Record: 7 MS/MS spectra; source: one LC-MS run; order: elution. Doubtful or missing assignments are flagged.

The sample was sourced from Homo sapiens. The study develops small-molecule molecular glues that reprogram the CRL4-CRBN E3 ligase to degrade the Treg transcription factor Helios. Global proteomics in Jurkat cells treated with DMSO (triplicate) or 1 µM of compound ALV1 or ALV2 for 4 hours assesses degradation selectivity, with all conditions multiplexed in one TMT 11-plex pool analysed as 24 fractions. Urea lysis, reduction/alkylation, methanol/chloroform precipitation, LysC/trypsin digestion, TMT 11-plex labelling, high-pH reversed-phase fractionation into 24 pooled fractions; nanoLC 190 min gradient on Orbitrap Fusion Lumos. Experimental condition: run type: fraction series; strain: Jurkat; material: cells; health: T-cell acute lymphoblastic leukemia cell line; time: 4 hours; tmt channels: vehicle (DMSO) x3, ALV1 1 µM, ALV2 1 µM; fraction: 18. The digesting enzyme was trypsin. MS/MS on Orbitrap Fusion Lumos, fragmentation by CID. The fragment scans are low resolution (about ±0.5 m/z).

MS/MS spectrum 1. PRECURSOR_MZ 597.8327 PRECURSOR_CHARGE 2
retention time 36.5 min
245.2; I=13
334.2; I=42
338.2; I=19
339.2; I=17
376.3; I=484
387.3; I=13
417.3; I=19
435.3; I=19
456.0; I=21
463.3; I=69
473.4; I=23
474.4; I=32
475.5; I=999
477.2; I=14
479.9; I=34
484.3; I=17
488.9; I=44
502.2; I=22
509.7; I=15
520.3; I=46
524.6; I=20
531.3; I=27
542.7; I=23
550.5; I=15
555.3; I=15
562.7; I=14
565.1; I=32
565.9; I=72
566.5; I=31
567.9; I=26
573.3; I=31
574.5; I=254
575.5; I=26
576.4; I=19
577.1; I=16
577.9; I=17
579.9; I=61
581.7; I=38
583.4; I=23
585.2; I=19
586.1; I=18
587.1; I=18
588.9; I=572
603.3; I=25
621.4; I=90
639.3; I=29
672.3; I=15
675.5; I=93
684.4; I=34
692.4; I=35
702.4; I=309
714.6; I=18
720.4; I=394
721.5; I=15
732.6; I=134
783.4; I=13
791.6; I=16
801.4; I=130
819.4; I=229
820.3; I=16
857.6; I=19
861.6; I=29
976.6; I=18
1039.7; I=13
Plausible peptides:
1. FADEGTVVK[+229.1629]: secure
Modified residues: a TMT 6/10/11-plex tag on K9; Intensity explained: 81%; Backbone bonds with an ion: 7 of 8; Residues the ladder does not order: F1-A2
Fragment annotation:
245.2; I=13 (n/a)
334.2; I=42 (b3)
338.2; I=19 (n/a)
339.2; I=17 (n/a)
376.3; I=484 (y1)
387.3; I=13 (n/a)
417.3; I=19 (n/a)
435.3; I=19 (n/a)
456.0; I=21 (n/a)
463.3; I=69 (b4)
473.4; I=23 (n/a)
474.4; I=32 (n/a)
475.5; I=999 (y2)
477.2; I=14 (n/a)
479.9; I=34 (y7-H2O++)
484.3; I=17 (n/a)
488.9; I=44 (y7++)
502.2; I=22 (b5-H2O)
509.7; I=15 (n/a)
520.3; I=46 (b5)
524.6; I=20 (n/a)
531.3; I=27 (n/a)
542.7; I=23 (n/a)
550.5; I=15 (n/a)
555.3; I=15 (n/a)
562.7; I=14 (n/a)
565.1; I=32 (n/a)
565.9; I=72 (n/a)
566.5; I=31 (n/a)
567.9; I=26 (n/a)
573.3; I=31 (n/a)
574.5; I=254 (y3)
575.5; I=26 (y3 M+1)
576.4; I=19 (n/a)
577.1; I=16 (n/a)
577.9; I=17 (n/a)
579.9; I=61 (n/a)
581.7; I=38 (n/a)
583.4; I=23 (n/a)
585.2; I=19 (n/a)
586.1; I=18 (n/a)
587.1; I=18 (n/a)
588.9; I=572 (precursor-H2O++)
603.3; I=25 (b6-H2O)
621.4; I=90 (b6)
639.3; I=29 (n/a)
672.3; I=15 (n/a)
675.5; I=93 (y4)
684.4; I=34 (n/a)
692.4; I=35 (a7)
702.4; I=309 (b7-H2O)
714.6; I=18 (n/a)
720.4; I=394 (b7)
721.5; I=15 (b7 M+1)
732.6; I=134 (y5)
783.4; I=13 (n/a)
791.6; I=16 (n/a)
801.4; I=130 (b8-H2O)
819.4; I=229 (b8)
820.3; I=16 (b8 M+1)
857.6; I=19 (n/a)
861.6; I=29 (y6)
976.6; I=18 (n/a)
1039.7; I=13 (n/a)

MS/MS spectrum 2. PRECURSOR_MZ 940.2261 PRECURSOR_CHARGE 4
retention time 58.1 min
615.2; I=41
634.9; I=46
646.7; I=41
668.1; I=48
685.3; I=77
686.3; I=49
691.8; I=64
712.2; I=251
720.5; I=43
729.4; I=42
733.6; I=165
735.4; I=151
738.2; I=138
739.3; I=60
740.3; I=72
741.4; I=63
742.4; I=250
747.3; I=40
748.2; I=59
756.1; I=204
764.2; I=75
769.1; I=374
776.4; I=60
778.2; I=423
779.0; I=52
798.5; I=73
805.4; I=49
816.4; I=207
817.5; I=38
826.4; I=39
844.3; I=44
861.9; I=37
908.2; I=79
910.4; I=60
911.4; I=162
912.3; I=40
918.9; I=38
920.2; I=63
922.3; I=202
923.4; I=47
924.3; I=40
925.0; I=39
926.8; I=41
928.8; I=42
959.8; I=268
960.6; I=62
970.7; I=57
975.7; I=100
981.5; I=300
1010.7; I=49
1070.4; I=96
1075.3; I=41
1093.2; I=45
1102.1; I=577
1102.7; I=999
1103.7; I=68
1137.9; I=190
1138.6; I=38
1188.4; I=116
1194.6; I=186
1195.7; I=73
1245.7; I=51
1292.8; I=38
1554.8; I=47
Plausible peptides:
1. [+229.1629]-SHMSGSPGPGGSNTAPSTPVIGGSDK[+229.1629]PGM[+15.9949]EEK[+229.1629] at M+1: probable
Modified residues: a TMT 6/10/11-plex tag on the N-terminus, a TMT 6/10/11-plex tag on K26, oxidation on M29 and a TMT 6/10/11-plex tag on K32; Intensity explained: 38%; Backbone bonds with an ion: 7 of 31; Residues the ladder does not order: S1-G5, P7-N13, S17-D25, K26-K32
Fragment annotation:
615.2; I=41 (n/a)
634.9; I=46 (n/a)
646.7; I=41 (n/a)
668.1; I=48 (n/a)
685.3; I=77 (n/a)
686.3; I=49 (n/a)
691.8; I=64 (n/a)
712.2; I=251 (n/a)
720.5; I=43 (n/a)
729.4; I=42 (b5)
733.6; I=165 (n/a)
735.4; I=151 (y17+++)
738.2; I=138 (n/a)
739.3; I=60 (n/a)
740.3; I=72 (n/a)
741.4; I=63 (n/a)
742.4; I=250 (b14++)
747.3; I=40 (n/a)
748.2; I=59 (n/a)
756.1; I=204 (n/a)
764.2; I=75 (n/a)
769.1; I=374 (n/a)
776.4; I=60 (n/a)
778.2; I=423 (b15++)
779.0; I=52 (n/a)
798.5; I=73 (b6-H2O)
805.4; I=49 (n/a)
816.4; I=207 (b6)
817.5; I=38 (b6 M+1)
826.4; I=39 (b16++)
844.3; I=44 (n/a)
861.9; I=37 (n/a)
908.2; I=79 (n/a)
910.4; I=60 (n/a)
911.4; I=162 (b18-H2O++ or y13++)
912.3; I=40 (n/a)
918.9; I=38 (n/a)
920.2; I=63 (n/a)
922.3; I=202 (n/a)
923.4; I=47 (n/a)
924.3; I=40 (n/a)
925.0; I=39 (n/a)
926.8; I=41 (n/a)
928.8; I=42 (n/a)
959.8; I=268 (y14++ or b19-H2O++)
960.6; I=62 (n/a)
970.7; I=57 (n/a)
975.7; I=100 (n/a)
981.5; I=300 (y26+++)
1010.7; I=49 (n/a)
1070.4; I=96 (n/a)
1075.3; I=41 (n/a)
1093.2; I=45 (n/a)
1102.1; I=577 (y17++ or y30+++)
1102.7; I=999 (n/a)
1103.7; I=68 (n/a)
1137.9; I=190 (y18++)
1138.6; I=38 (n/a)
1188.4; I=116 (y19++)
1194.6; I=186 (n/a)
1195.7; I=73 (n/a)
1245.7; I=51 (n/a)
1292.8; I=38 (y7)
1554.8; I=47 (b15)

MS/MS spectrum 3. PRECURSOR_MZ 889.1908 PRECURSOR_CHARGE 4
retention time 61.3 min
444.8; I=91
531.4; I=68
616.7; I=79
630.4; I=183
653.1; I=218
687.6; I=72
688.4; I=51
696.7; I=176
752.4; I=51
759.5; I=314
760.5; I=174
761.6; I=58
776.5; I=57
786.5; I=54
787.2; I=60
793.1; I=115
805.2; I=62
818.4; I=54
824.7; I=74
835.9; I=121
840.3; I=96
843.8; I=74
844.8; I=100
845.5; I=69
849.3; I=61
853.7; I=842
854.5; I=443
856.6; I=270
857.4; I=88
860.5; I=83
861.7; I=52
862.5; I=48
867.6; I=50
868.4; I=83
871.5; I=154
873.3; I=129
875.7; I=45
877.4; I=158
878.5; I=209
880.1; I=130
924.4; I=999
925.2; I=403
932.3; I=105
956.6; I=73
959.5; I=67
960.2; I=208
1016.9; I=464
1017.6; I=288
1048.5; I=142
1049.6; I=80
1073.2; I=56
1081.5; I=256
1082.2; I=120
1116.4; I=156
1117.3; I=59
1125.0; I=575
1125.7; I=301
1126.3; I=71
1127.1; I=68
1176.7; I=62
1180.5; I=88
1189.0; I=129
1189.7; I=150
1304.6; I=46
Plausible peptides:
1. [+229.1629]-ATEVEEC[+57.0215]QQSENAPAAGSGHLTVGQQQQVLR at M+2: uncertain
2. [+229.1629]-ATEVEEC[+57.0215]QQSEN[+0.9840]APAAGSGHLTVGQQQQVLR at M+1: outside chance
3. [+229.1629]-ATEVEEC[+57.0215]QQSENAPAAGSGHLTVGQQQQ[+0.9840]VLR at M+1: outside chance
Deamidation and a 13C precursor both add about 1 Da.
Fragment annotation (best match):
444.8; I=91 (n/a)
531.4; I=68 (b3)
616.7; I=79 (n/a)
630.4; I=183 (b4)
653.1; I=218 (n/a)
687.6; I=72 (n/a)
688.4; I=51 (n/a)
696.7; I=176 (n/a)
752.4; I=51 (n/a)
759.5; I=314 (b5)
760.5; I=174 (b5 M+1)
761.6; I=58 (n/a)
776.5; I=57 (n/a)
786.5; I=54 (n/a)
787.2; I=60 (n/a)
793.1; I=115 (y23+++)
805.2; I=62 (n/a)
818.4; I=54 (n/a)
824.7; I=74 (n/a)
835.9; I=121 (n/a)
840.3; I=96 (y16++)
843.8; I=74 (n/a)
844.8; I=100 (n/a)
845.5; I=69 (n/a)
849.3; I=61 (n/a)
853.7; I=842 (b13++)
854.5; I=443 (n/a)
856.6; I=270 (n/a)
857.4; I=88 (n/a)
860.5; I=83 (a6)
861.7; I=52 (n/a)
862.5; I=48 (n/a)
867.6; I=50 (n/a)
868.4; I=83 (n/a)
871.5; I=154 (n/a)
873.3; I=129 (n/a)
875.7; I=45 (y17++)
877.4; I=158 (n/a)
878.5; I=209 (n/a)
880.1; I=130 (n/a)
924.4; I=999 (y18++)
925.2; I=403 (n/a)
932.3; I=105 (n/a)
956.6; I=73 (y8)
959.5; I=67 (y19++)
960.2; I=208 (n/a)
1016.9; I=464 (y20++)
1017.6; I=288 (n/a)
1048.5; I=142 (b7)
1049.6; I=80 (b7 M+1)
1073.2; I=56 (n/a)
1081.5; I=256 (y21++)
1082.2; I=120 (n/a)
1116.4; I=156 (n/a)
1117.3; I=59 (n/a)
1125.0; I=575 (y22++)
1125.7; I=301 (n/a)
1126.3; I=71 (n/a)
1127.1; I=68 (n/a)
1176.7; I=62 (b8)
1180.5; I=88 (n/a)
1189.0; I=129 (y23++)
1189.7; I=150 (b21-H2O++)
1304.6; I=46 (b9)

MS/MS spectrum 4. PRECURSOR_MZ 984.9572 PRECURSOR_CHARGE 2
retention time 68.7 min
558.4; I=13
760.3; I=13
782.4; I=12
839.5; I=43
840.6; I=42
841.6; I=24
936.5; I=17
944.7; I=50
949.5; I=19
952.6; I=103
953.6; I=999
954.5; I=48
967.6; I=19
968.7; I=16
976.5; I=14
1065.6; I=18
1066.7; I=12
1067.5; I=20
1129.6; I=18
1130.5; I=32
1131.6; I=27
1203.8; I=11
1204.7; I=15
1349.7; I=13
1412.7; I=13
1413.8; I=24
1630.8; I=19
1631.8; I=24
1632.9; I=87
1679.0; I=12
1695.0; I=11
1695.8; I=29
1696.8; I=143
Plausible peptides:
1. [+229.1629]-EMM[+15.9949]ESFEGPQPADVR at M+1: uncertain
2. [+229.1629]-EM[+15.9949]MESFEGPQPADVR at M+1: outside chance
The peaks do not settle the modification site.
Fragment annotation (best match):
558.4; I=13 (n/a)
760.3; I=13 (n/a)
782.4; I=12 (n/a)
839.5; I=43 (y8)
840.6; I=42 (n/a)
841.6; I=24 (n/a)
936.5; I=17 (n/a)
944.7; I=50 (n/a)
949.5; I=19 (n/a)
952.6; I=103 (n/a)
953.6; I=999 (n/a)
954.5; I=48 (n/a)
967.6; I=19 (n/a)
968.7; I=16 (n/a)
976.5; I=14 (n/a)
1065.6; I=18 (n/a)
1066.7; I=12 (n/a)
1067.5; I=20 (n/a)
1129.6; I=18 (b7)
1130.5; I=32 (n/a)
1131.6; I=27 (n/a)
1203.8; I=11 (n/a)
1204.7; I=15 (n/a)
1349.7; I=13 (n/a)
1412.7; I=13 (n/a)
1413.8; I=24 (n/a)
1630.8; I=19 (n/a)
1631.8; I=24 (n/a)
1632.9; I=87 (n/a)
1679.0; I=12 (n/a)
1695.0; I=11 (n/a)
1695.8; I=29 (n/a)
1696.8; I=143 (n/a)

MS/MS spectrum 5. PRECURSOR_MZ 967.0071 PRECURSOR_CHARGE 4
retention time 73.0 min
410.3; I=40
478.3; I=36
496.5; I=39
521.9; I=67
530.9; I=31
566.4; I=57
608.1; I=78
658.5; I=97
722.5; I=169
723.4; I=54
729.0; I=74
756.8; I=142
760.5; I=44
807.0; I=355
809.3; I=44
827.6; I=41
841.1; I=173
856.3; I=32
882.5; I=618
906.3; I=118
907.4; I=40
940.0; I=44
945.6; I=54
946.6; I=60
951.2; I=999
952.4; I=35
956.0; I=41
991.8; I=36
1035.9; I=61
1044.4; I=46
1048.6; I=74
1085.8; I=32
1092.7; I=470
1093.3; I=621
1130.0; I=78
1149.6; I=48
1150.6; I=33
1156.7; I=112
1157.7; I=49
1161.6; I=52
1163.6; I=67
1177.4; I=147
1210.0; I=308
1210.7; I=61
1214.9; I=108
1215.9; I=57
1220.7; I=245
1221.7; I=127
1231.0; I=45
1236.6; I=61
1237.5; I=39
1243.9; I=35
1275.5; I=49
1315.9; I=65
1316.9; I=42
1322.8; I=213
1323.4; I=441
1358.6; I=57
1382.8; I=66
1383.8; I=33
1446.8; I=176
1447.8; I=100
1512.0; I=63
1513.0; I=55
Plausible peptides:
1. [+229.1629]-M[+15.9949]TPFPATSAAPEPHPSTSTAQPVTPK[+229.1629]PTSQATR at M+1: secure
Modified residues: a TMT 6/10/11-plex tag on the N-terminus, oxidation on M1 and a TMT 6/10/11-plex tag on K26; Intensity explained: 54%; Backbone bonds with an ion: 12 of 32; Residues the ladder does not order: M1-T2, P3-F4, P5-A9, P11-E12, P13-H14, S16-T19, A20-Q21, P22-V23, P25-K26, P27-R33
Fragment annotation:
410.3; I=40 (n/a)
478.3; I=36 (b2)
496.5; I=39 (n/a)
521.9; I=67 (n/a)
530.9; I=31 (n/a)
566.4; I=57 (n/a)
608.1; I=78 (y9++)
658.5; I=97 (y10++)
722.5; I=169 (b4)
723.4; I=54 (b4 M+1)
729.0; I=74 (n/a)
756.8; I=142 (y12++)
760.5; I=44 (y7)
807.0; I=355 (y21+++)
809.3; I=44 (n/a)
827.6; I=41 (n/a)
841.1; I=173 (b14++)
856.3; I=32 (y14++)
882.5; I=618 (y23+++)
906.3; I=118 (y24+++)
907.4; I=40 (n/a)
940.0; I=44 (n/a)
945.6; I=54 (n/a)
946.6; I=60 (n/a)
951.2; I=999 (n/a)
952.4; I=35 (n/a)
956.0; I=41 (n/a)
991.8; I=36 (n/a)
1035.9; I=61 (n/a)
1044.4; I=46 (y18++)
1048.6; I=74 (n/a)
1085.8; I=32 (n/a)
1092.7; I=470 (y19++)
1093.3; I=621 (n/a)
1130.0; I=78 (n/a)
1149.6; I=48 (b9)
1150.6; I=33 (b9 M+1)
1156.7; I=112 (n/a)
1157.7; I=49 (n/a)
1161.6; I=52 (n/a)
1163.6; I=67 (n/a)
1177.4; I=147 (b21++)
1210.0; I=308 (y21++)
1210.7; I=61 (n/a)
1214.9; I=108 (y9)
1215.9; I=57 (y9 M+1)
1220.7; I=245 (b10)
1221.7; I=127 (b10 M+1)
1231.0; I=45 (n/a)
1236.6; I=61 (n/a)
1237.5; I=39 (n/a)
1243.9; I=35 (n/a)
1275.5; I=49 (b23++)
1315.9; I=65 (y10)
1316.9; I=42 (y10 M+1)
1322.8; I=213 (y23++)
1323.4; I=441 (n/a)
1358.6; I=57 (y24++)
1382.8; I=66 (n/a)
1383.8; I=33 (n/a)
1446.8; I=176 (b12)
1447.8; I=100 (b12 M+1)
1512.0; I=63 (y12)
1513.0; I=55 (y12 M+1)

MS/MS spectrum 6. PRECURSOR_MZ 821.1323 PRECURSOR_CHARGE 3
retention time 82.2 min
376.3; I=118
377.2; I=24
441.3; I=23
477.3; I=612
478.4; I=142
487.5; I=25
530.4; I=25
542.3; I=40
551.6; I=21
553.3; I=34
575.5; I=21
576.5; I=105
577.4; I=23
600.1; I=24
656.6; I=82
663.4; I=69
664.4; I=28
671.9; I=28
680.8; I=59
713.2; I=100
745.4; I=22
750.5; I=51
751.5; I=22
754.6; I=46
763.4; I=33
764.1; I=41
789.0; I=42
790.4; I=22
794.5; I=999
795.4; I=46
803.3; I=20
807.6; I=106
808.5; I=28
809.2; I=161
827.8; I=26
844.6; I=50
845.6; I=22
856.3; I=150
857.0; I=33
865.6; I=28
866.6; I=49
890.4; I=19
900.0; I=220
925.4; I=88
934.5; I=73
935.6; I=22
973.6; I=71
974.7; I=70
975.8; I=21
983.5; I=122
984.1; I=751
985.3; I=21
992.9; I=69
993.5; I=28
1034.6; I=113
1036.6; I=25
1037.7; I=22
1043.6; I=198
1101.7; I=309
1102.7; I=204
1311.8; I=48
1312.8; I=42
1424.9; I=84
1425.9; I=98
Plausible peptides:
1. [+229.1629]-QTASQVEQPIITQGSSVTK[+229.1629] at M+1: probable
2. [+229.1629]-QTASQVEQ[+0.9840]PIITQGSSVTK[+229.1629]: outside chance
Deamidation and a 13C precursor both add about 1 Da.
Modified residues: a TMT 6/10/11-plex tag on the N-terminus and a TMT 6/10/11-plex tag on K19; Intensity explained: 48%; Backbone bonds with an ion: 13 of 18; Residues the ladder does not order: Q1-A3, S4-Q5, P9-I10, T12-Q13
Fragment annotation (best match):
376.3; I=118 (y1)
377.2; I=24 (y1 M+1)
441.3; I=23 (b2-H2O)
477.3; I=612 (y2)
478.4; I=142 (y2 M+1)
487.5; I=25 (n/a)
530.4; I=25 (b3)
542.3; I=40 (n/a)
551.6; I=21 (n/a)
553.3; I=34 (n/a)
575.5; I=21 (y9++)
576.5; I=105 (y3)
577.4; I=23 (y3 M+1)
600.1; I=24 (n/a)
656.6; I=82 (b10++)
663.4; I=69 (n/a)
664.4; I=28 (n/a)
671.9; I=28 (n/a)
680.8; I=59 (n/a)
713.2; I=100 (b11++)
745.4; I=22 (b5)
750.5; I=51 (y5)
751.5; I=22 (y5 M+1)
754.6; I=46 (b12-H2O++)
763.4; I=33 (n/a)
764.1; I=41 (n/a)
789.0; I=42 (n/a)
790.4; I=22 (n/a)
794.5; I=999 (n/a)
795.4; I=46 (n/a)
803.3; I=20 (n/a)
807.6; I=106 (y6)
808.5; I=28 (y6 M+1)
809.2; I=161 (y13++)
827.8; I=26 (n/a)
844.6; I=50 (b6)
845.6; I=22 (b6 M+1)
856.3; I=150 (b14++)
857.0; I=33 (n/a)
865.6; I=28 (n/a)
866.6; I=49 (n/a)
890.4; I=19 (n/a)
900.0; I=220 (b15++)
925.4; I=88 (n/a)
934.5; I=73 (n/a)
935.6; I=22 (n/a)
973.6; I=71 (b7)
974.7; I=70 (n/a)
975.8; I=21 (n/a)
983.5; I=122 (b17-H2O++)
984.1; I=751 (n/a)
985.3; I=21 (n/a)
992.9; I=69 (n/a)
993.5; I=28 (n/a)
1034.6; I=113 (n/a)
1036.6; I=25 (y8)
1037.7; I=22 (n/a)
1043.6; I=198 (n/a)
1101.7; I=309 (b8)
1102.7; I=204 (b8 M+1)
1311.8; I=48 (b10)
1312.8; I=42 (b10 M+1)
1424.9; I=84 (b11)
1425.9; I=98 (n/a)

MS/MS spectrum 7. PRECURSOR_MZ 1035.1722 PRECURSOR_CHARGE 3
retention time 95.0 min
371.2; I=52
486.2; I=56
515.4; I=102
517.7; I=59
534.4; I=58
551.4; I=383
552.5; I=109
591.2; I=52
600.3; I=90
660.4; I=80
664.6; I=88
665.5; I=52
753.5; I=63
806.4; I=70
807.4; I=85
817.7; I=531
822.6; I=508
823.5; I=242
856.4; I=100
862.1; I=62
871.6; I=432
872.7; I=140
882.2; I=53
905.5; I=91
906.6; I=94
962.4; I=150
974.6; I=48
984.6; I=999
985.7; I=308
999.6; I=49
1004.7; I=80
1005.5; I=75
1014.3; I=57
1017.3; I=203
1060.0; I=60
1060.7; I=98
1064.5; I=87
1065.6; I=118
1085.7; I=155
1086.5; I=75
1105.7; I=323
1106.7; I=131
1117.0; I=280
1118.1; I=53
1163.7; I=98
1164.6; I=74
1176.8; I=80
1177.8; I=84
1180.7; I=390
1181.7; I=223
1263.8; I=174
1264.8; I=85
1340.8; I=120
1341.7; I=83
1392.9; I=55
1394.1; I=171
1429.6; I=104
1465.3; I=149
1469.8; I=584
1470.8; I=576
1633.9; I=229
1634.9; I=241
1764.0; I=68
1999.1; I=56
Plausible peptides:
1. [+229.1629]-EGVSGPDLPVC[+57.0215]EPSGESAAPDSALPHAAR at M+1: secure
Modified residues: a TMT 6/10/11-plex tag on the N-terminus and carbamidomethylation on C11; Intensity explained: 78%; Backbone bonds with an ion: 15 of 28; Residues the ladder does not order: E1-V3, S4-D7, P9-V10, P13-G15, A19-D21, S22-A23, P25-H26, A28-R29
Fragment annotation:
371.2; I=52 (n/a)
486.2; I=56 (n/a)
515.4; I=102 (b3)
517.7; I=59 (n/a)
534.4; I=58 (y5-NH3)
551.4; I=383 (y5)
552.5; I=109 (y5 M+1)
591.2; I=52 (n/a)
600.3; I=90 (n/a)
660.4; I=80 (n/a)
664.6; I=88 (y6)
665.5; I=52 (n/a)
753.5; I=63 (n/a)
806.4; I=70 (n/a)
807.4; I=85 (n/a)
817.7; I=531 (y17++)
822.6; I=508 (y8)
823.5; I=242 (y8 M+1)
856.4; I=100 (b15++)
862.1; I=62 (n/a)
871.6; I=432 (b7)
872.7; I=140 (b7 M+1)
882.2; I=53 (y18++)
905.5; I=91 (n/a)
906.6; I=94 (n/a)
962.4; I=150 (y19++)
974.6; I=48 (n/a)
984.6; I=999 (b8)
985.7; I=308 (b8 M+1)
999.6; I=49 (b18++)
1004.7; I=80 (n/a)
1005.5; I=75 (n/a)
1014.3; I=57 (n/a)
1017.3; I=203 (n/a)
1060.0; I=60 (y21++)
1060.7; I=98 (n/a)
1064.5; I=87 (n/a)
1065.6; I=118 (n/a)
1085.7; I=155 (n/a)
1086.5; I=75 (n/a)
1105.7; I=323 (y11)
1106.7; I=131 (y11 M+1)
1117.0; I=280 (y22++)
1118.1; I=53 (n/a)
1163.7; I=98 (b10-NH3)
1164.6; I=74 (b10-NH3 M+1)
1176.8; I=80 (y12)
1177.8; I=84 (n/a)
1180.7; I=390 (b10)
1181.7; I=223 (b10 M+1)
1263.8; I=174 (y13)
1264.8; I=85 (y13 M+1)
1340.8; I=120 (b11)
1341.7; I=83 (b11 M+1)
1392.9; I=55 (y14)
1394.1; I=171 (b26++)
1429.6; I=104 (b27++)
1465.3; I=149 (n/a)
1469.8; I=584 (b12)
1470.8; I=576 (b12 M+1)
1633.9; I=229 (y17)
1634.9; I=241 (y17 M+1)
1764.0; I=68 (n/a)
1999.1; I=56 (n/a)